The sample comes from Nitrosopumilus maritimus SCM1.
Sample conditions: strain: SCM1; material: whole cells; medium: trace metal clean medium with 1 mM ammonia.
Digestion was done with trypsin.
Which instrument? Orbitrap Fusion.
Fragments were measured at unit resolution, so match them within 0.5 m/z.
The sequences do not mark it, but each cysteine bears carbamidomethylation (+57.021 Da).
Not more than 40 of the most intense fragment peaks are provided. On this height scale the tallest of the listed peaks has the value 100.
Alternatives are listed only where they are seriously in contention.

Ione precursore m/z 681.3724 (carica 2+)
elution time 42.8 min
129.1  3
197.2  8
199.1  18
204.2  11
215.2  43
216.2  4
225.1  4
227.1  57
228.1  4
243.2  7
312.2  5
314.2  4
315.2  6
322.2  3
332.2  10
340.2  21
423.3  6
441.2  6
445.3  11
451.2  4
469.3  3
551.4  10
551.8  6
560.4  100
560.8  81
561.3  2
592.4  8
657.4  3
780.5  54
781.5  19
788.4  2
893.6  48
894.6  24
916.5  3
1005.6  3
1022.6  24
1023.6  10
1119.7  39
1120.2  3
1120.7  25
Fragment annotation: 204.2: y2+ +GK; 332.2: y3+ +Q; 445.3: y4+ +L; 592.4: y5+ +F; 780.5: y7+ +TS; 893.6: y8+ +I; 1022.6: y9+ +E; 1119.7: y10+ +P; 560.4: y10++; 243.2: b2+ +EL; 340.2: b3+ +P; 469.3: b4+ +E; 129.1: y1-H2O+; 314.2: y3-H2O+; 315.2: y3-NH3+; 1005.6: y9-NH3+; 551.4: y10-H2O++; 225.1: b2-H2O+; 322.2: b3-H2O+; 451.2: b4-H2O+; 215.2: a2+; 312.2: a3+; 441.2: a4+; 781.5: y7+ isotope; 894.6: y8+ isotope; 1023.6: y9+ isotope
Possible sequences:
* ELPEITSFLQGK, probability 99%
Molecular formula: C62H100N14O20; Mass error: +4.7 ppm